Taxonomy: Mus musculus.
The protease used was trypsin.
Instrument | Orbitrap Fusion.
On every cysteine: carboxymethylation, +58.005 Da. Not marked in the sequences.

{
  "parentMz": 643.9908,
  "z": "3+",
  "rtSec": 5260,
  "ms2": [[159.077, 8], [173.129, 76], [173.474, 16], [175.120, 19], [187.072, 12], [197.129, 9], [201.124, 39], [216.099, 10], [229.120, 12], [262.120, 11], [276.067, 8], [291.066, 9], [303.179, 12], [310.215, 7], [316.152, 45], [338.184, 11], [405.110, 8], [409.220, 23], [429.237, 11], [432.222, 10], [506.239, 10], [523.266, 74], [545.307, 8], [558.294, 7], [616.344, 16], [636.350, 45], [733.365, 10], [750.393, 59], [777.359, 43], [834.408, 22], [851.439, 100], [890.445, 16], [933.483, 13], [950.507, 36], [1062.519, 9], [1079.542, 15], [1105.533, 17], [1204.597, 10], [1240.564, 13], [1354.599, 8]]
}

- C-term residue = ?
  R, that is, arginine.

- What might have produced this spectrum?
  * GEETPVIVGSALCALEQR - confident, 99%

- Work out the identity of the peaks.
  175.120 y1, 303.179 y2, 432.222 y3, 545.307 y4, 616.344 y5, 777.359 y6, 890.445 y7, 1105.533 y10, 1204.597 y11, 187.072 b2, 159.077 a2
Another precursor seems to contribute: SLDLFNCEVTNLNAYR (3+, m/z 643.97): 201.124 b2, 316.152 b3, 338.184 y2, 409.220 y3, 429.237 b4, 523.266 y4, 636.350 y5, 750.393 y6, 851.439 y7, 950.507 y8, 1240.564 y10